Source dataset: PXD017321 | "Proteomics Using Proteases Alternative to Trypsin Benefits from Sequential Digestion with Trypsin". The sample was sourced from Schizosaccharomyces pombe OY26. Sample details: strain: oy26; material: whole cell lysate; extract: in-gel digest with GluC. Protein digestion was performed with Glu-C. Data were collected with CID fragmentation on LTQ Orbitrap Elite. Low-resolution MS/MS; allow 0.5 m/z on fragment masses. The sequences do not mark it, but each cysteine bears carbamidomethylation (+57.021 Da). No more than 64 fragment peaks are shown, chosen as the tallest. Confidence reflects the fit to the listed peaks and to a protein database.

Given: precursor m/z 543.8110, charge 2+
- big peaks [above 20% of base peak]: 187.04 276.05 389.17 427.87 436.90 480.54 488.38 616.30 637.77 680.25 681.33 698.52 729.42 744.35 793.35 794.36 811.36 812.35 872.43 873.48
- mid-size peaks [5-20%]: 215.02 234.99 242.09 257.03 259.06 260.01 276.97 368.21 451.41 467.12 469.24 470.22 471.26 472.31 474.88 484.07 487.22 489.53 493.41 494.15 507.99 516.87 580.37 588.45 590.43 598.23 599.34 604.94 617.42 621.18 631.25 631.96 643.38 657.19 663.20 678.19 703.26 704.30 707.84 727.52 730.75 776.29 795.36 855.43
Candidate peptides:
#1 TLQQQVIKE (confident)
Molecular formula: C47H83N13O16; Monoisotopic mass: 1085.6081 Da; Backbone bonds with an ion: 7 of 8; Protein: Chromatin-remodeling ATPase INO80 (ino80, O14148); Measured neutral mass: 1085.607 Da; Order not fixed by the main ion series: K8-E9
Annotation:
276.05 → y2
389.17 → y3
488.38 → y4
616.30 → y5
744.35 → y6
872.43 → y7
436.90 → y7(2+)
493.41 → y8(2+)
215.02 → b2
599.34 → b5
811.36 → b7
259.06 → y2-17
855.43 → y7-17
681.33 → b6-17
793.35 → b7-18
187.04 → a2
471.26 → b4 or y4-17
489.53 → y4 M+1
812.35 → b7 M+1
873.48 → y7 M+1